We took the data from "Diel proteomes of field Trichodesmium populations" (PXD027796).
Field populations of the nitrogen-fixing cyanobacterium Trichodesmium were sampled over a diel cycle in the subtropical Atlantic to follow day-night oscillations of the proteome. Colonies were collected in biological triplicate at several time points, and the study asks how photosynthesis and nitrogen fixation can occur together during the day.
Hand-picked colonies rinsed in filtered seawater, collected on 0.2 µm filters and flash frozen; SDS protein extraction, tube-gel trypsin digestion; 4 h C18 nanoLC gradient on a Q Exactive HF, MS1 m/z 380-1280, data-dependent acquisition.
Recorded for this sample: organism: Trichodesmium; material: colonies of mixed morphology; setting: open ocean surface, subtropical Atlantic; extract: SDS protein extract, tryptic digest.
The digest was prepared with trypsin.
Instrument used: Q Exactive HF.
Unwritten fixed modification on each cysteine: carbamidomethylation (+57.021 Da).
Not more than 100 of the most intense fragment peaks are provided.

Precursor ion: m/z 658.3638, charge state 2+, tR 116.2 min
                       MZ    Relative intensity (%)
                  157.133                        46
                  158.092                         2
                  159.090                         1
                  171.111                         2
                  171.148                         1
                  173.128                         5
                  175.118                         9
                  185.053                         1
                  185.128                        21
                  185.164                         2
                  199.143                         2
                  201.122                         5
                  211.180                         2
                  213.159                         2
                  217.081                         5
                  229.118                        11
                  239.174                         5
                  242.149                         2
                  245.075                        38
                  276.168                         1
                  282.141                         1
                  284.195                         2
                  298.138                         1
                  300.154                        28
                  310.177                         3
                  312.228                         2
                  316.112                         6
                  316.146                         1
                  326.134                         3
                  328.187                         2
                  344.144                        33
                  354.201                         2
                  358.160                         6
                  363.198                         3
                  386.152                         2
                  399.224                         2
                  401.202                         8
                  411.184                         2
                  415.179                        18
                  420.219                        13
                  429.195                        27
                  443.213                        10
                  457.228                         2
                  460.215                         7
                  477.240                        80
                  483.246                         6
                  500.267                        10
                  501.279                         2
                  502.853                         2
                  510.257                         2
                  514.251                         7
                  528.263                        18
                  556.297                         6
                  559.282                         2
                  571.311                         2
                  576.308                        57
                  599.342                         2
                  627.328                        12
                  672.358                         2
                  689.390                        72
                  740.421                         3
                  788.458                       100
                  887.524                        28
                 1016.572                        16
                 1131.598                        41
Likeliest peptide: AIDEVVLVGGSTR (high)
Monoisotopic mass: 1314.7143 Da
Mass error: -1.0 ppm
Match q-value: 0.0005
Order taken from the database: A1-I2
Ions assigned:
175.118: y1 +R
276.168: y2 +T
363.198: y3 +S
420.219: y4 +G
477.240: y5 +G
576.308: y6 +V
689.390: y7 +L
788.458: y8 +V
887.524: y9 +V
1016.572: y10 +E
1131.598: y11 +D
185.128: b2 +AI
300.154: b3 +D
429.195: b4 +E
528.263: b5 +V
627.328: b6 +V
740.421: b7 +L
158.092: y1-NH3
460.215: y5-NH3
559.282: y6-NH3
672.358: y7-NH3
282.141: b3-H2O
411.184: b4-H2O
510.257: b5-H2O
157.133: a2
401.202: a4
500.267: a5
599.342: a6
171.148: int VV-CO
185.164: int VL-CO
199.143: int VV
201.122: int ID-CO
213.159: int VL
217.081: int DE-CO
229.118: int ID
245.075: int DE
310.177: int EVV-H2O
312.228: int VVL
326.134: int DEV-H2O
328.187: int EVV
344.144: int DEV
358.160: int IDE
443.213: int DEVV
457.228: int IDEV